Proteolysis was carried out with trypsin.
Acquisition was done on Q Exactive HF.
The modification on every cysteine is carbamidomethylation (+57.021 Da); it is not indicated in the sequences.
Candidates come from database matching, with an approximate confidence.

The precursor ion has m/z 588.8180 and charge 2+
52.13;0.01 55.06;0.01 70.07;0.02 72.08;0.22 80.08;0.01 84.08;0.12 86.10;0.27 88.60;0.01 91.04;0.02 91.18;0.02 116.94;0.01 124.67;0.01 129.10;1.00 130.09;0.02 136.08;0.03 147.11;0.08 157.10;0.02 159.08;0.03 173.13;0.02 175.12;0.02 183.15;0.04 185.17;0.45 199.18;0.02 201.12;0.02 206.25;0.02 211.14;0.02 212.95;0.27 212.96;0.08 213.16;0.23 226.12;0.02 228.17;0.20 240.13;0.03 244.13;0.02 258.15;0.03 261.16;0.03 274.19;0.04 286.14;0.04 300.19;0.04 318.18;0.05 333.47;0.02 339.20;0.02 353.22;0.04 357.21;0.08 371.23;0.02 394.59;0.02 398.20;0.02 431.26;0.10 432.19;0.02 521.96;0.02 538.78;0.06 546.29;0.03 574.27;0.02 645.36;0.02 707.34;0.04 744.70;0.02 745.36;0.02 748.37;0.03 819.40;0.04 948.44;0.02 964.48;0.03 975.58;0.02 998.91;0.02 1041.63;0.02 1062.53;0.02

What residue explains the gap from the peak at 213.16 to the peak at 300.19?
Between the peaks lies a gap of 87.03, matching serine (S), for which the residue mass is 87.03.

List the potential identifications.
LVSAVNEM(ox)VAK (very high)

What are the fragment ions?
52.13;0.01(?) 55.06;0.01(?) 70.07;0.02(?) 72.08;0.22(immonium V) 80.08;0.01(?) 84.08;0.12(immonium K-NH3) 86.10;0.27(immonium L/I) 88.60;0.01(?) 91.04;0.02(?) 91.18;0.02(?) 116.94;0.01(?) 124.67;0.01(?) 129.10;1.00(y1-H2O) 130.09;0.02(y1-NH3) 136.08;0.03(?) 147.11;0.08(y1) 157.10;0.02(?) 159.08;0.03(?) 173.13;0.02(?) 175.12;0.02(?) 183.15;0.04(?) 185.17;0.45(a2) 199.18;0.02(?) 201.12;0.02(y2-NH3) 206.25;0.02(?) 211.14;0.02(?) 212.95;0.27(?) 212.96;0.08(?) 213.16;0.23(b2) 226.12;0.02(?) 228.17;0.20(?) 240.13;0.03(int VSA-H2O) 244.13;0.02(?) 258.15;0.03(int VSA) 261.16;0.03(?) 274.19;0.04(?) 286.14;0.04(?) 300.19;0.04(b3) 318.18;0.05(?) 333.47;0.02(?) 339.20;0.02(?) 353.22;0.04(b4-H2O) 357.21;0.08(int VSAV) 371.23;0.02(b4) 394.59;0.02(?) 398.20;0.02(?) 431.26;0.10(?) 432.19;0.02(?) 521.96;0.02(?) 538.78;0.06(?) 546.29;0.03(?) 574.27;0.02(?) 645.36;0.02(?) 707.34;0.04(y6) 744.70;0.02(?) 745.36;0.02(?) 748.37;0.03(?) 819.40;0.04(?) 948.44;0.02(?) 964.48;0.03(y9) 975.58;0.02(?) 998.91;0.02(?) 1041.63;0.02(?) 1062.53;0.02(?)

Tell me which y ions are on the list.
y1, y6 and y9.

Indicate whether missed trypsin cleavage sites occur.
Missed sites: 0.